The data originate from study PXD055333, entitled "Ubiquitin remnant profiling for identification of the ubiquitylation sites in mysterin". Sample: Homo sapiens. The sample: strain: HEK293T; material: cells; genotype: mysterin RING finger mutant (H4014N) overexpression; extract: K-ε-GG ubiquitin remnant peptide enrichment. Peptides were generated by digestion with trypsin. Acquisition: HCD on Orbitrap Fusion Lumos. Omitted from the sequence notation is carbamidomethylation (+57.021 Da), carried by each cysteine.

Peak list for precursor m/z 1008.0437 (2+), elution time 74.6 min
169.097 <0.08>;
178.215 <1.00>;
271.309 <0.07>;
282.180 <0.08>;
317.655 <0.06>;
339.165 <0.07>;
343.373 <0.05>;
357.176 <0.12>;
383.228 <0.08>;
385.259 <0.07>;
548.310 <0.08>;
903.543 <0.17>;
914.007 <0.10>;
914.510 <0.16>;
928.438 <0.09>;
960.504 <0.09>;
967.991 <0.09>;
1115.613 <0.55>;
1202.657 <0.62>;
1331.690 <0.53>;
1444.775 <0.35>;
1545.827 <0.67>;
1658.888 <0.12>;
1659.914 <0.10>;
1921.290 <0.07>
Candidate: STPAITLESPDIK[+114.0429]YPLR
Chance of being right: 0.99
Also possible: -
PTMs: a diglycine remnant of ubiquitin on K13
Molecular formula: C90H147N23O29
Monoisotopic mass: 2014.0735 Da
Error: -0.3 ppm
Explained intensity: 70%
From protein: NADH-cytochrome b5 reductase 3 (CYB5R3, P00387)
Species: Homo sapiens
Precursor neutral mass: 2014.073 Da
Order not fixed by the main ion series: S1-T2, P3-A4, P10-D11, I12-K13, P15-R17
Labelled peaks: 385.26 y3 | 548.31 y4 | 903.54 y6 | 1115.61 y8 | 1202.66 y9 | 1331.69 y10 | 1444.78 y11 | 1545.83 y12 | 1658.89 y13 | 914.01 y15^2+ | 357.18 b4 | 339.17 b4-H2O | 169.10 PA internal | 282.18 PAI internal | 383.23 TPAI internal | 914.51 y15^2+ isotope